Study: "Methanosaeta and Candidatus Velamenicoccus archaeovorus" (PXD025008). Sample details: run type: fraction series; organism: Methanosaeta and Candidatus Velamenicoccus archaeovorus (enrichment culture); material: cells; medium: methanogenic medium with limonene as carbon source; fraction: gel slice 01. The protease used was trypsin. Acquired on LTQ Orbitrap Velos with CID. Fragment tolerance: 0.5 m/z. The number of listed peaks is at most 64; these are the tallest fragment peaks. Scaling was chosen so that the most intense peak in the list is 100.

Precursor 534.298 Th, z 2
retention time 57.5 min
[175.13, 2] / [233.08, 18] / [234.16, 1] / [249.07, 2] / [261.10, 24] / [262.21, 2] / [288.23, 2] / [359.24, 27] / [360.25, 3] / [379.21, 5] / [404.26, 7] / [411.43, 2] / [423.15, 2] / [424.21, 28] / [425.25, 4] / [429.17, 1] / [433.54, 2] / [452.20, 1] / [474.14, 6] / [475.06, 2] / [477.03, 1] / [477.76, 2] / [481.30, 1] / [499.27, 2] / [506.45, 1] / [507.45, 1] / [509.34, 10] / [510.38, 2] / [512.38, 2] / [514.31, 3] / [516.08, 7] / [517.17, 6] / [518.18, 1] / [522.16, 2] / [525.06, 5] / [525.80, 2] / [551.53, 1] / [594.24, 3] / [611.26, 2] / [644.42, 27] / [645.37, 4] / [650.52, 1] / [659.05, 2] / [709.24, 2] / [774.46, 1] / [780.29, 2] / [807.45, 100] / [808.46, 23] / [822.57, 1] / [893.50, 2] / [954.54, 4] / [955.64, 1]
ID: IFYIGDALR
Est. probability: 0.99
Not ruled out: n/a
Modified residues: none | Elemental formula: C51H78N12O13 | Matched intensity: 83% | Cleavages seen: 7 of 8 | Observed mass: 1066.581 Da | Order taken from the database: I4-G5
Assigned peaks:
175.13  y1
233.08  a2
261.10  b2
288.23  y2
359.24  y3
360.25  y3+i
404.26  y7^2
424.21  b3
425.25  b3+i
474.14  y4
475.06  y4+i
477.76  y8^2
509.34  a4
514.31  y5-17
594.24  b5
644.42  y6
645.37  y6+i
807.45  y7
808.46  y7+i
893.50  b8
954.54  y8
955.64  y8+i